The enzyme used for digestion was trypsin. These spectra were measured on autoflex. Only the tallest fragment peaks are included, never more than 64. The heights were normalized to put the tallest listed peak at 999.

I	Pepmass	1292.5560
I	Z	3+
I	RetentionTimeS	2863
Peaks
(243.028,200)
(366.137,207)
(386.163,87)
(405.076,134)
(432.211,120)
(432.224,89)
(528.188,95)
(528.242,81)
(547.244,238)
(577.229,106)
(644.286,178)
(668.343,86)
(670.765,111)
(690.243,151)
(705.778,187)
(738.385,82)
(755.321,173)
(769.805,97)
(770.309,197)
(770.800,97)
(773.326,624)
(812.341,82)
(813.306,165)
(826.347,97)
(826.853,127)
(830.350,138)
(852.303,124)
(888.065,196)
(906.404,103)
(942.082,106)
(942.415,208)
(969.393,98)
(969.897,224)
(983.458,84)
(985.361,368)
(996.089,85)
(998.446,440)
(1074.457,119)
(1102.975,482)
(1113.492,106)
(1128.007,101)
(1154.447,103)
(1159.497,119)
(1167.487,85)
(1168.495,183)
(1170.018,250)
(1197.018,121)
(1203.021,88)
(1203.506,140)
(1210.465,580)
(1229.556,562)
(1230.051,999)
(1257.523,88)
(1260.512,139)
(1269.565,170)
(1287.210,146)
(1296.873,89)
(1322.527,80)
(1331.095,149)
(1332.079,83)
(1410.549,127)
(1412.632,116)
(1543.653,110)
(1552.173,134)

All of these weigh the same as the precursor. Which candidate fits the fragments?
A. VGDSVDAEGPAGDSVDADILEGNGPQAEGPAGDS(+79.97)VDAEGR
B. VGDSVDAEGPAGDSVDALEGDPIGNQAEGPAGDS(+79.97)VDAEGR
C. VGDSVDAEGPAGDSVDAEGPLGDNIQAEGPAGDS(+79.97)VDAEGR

Option C.

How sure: 0.99
Fragment ions: 386.163 internal-QAEG, 432.224 y(4), 528.242 y(11)-H3PO4^2, 547.244 y(5), 577.229 y(11)^2, 644.286 b(7), 705.778 y(14)^2, 755.321 b(8)-H2O, 769.805 y(15)^2, 773.326 b(8), 812.341 b(9)-H2O, 813.306 y(7), 826.347 y(16)^2, 826.853 y(16)^2 isotope, 830.350 b(9), 969.393 y(19)^2, 969.897 y(19)^2 isotope, 985.361 y(9), 998.446 b(11), 1074.457 y(21)^2, 1102.975 y(22)^2, 1167.487 y(23)^2, 1203.021 y(24)^2, 1210.465 y(12), 1257.523 b(14), 1260.512 y(25)^2, 1410.549 y(14), 1543.653 y(32)-NH3^2, 1552.173 y(32)^2